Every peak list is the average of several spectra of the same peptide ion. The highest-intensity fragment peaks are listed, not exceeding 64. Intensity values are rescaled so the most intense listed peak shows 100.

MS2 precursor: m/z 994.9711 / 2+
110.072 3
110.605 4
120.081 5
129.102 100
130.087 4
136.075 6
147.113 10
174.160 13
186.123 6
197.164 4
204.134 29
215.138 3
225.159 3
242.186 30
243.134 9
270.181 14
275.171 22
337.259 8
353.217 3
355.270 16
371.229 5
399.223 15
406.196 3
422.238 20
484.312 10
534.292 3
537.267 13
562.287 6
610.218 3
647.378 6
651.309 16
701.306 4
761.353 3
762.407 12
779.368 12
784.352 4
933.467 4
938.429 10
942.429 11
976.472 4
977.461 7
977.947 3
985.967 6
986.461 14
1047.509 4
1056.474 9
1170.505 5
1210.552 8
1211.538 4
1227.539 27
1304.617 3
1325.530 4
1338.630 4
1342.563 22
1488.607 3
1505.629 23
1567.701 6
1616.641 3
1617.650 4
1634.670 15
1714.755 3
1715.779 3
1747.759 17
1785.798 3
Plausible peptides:
  LKLEYDGNNYQNDFAGK (confident, 99%)
PTMs: none; Elemental formula: C88H129N23O30; Monoisotopic mass: 1987.9276 Da; Share of listed intensity explained: 85%; Bonds covered: 16 of 16; From protein: Uncharacterized lipoprotein GfcD (gfcD, P75882); Position in protein: 220-236; Protein's organism: Escherichia coli; Order not fixed by the main ion series: none
Ion assignments:
129.102 y1-H2O
242.186 b2
204.134 y2
1227.539 y11
1505.629 y13
1342.563 y12
275.171 y3
422.238 y4
1747.759 y15
651.309 y6
355.270 b3
1634.670 y14
986.461 precursor-NH3++
537.267 y5
762.407 b6
779.368 y7
942.429 y8
484.312 b4
147.113 y1
938.429 y16++
243.134 int(LE)
1056.474 y9
337.259 b3-H2O
647.378 b5
1567.701 b13
985.967 precursor-H2O++
136.075 Imm-Y
186.123 y2-H2O
120.081 Imm-F
1170.505 y10
371.229 int(KLE)
1047.509 b9
1338.630 b11
784.352 b13++
130.087 y1-NH3
933.467 b8
1617.650 y14-NH3
1325.530 y12-NH3
1488.607 y13-NH3
215.138 int(LE-CO)
534.292 int(KLEY)
406.196 int(LEY)
1785.798 b15
1715.779 b14 isotope
1714.755 b14
353.217 int(KLE-H2O)
225.159 b2-NH3
761.353 y7-H2O

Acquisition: Taxon: Escherichia coli. The fragmentation method was HCD.